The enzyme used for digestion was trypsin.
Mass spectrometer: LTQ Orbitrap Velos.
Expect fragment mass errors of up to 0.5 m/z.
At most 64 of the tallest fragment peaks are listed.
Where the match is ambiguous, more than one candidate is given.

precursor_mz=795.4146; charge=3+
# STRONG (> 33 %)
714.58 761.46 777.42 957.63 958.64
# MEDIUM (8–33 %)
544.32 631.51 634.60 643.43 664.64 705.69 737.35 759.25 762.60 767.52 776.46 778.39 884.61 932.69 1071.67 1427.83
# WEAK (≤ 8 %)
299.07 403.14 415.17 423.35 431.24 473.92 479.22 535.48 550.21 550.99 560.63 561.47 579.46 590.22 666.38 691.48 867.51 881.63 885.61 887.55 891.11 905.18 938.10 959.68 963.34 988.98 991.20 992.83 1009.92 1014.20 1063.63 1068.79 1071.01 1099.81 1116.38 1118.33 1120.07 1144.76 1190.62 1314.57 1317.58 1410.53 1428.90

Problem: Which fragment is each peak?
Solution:
y4 535.48
y11-H2O^2+ 634.60
y11^2+ 643.43
y5 664.64
b12-H2O^2+ 705.69
b12^2+ 714.58
b6 737.35
y6 761.46
y6 13C 762.60
b7-NH3 867.51
b7 884.61
b7 13C 885.61
y16^2+ 938.10
y8 957.63
y8 13C 958.64
y18^2+ 1068.79
a9 1071.67
b9 1099.81
b11 1314.57
b12 1427.83
b12 13C 1428.90

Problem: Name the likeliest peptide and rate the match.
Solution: TFFNNLFSQSQLPVPEFLQK
How sure: 99%
Alternatives: nothing close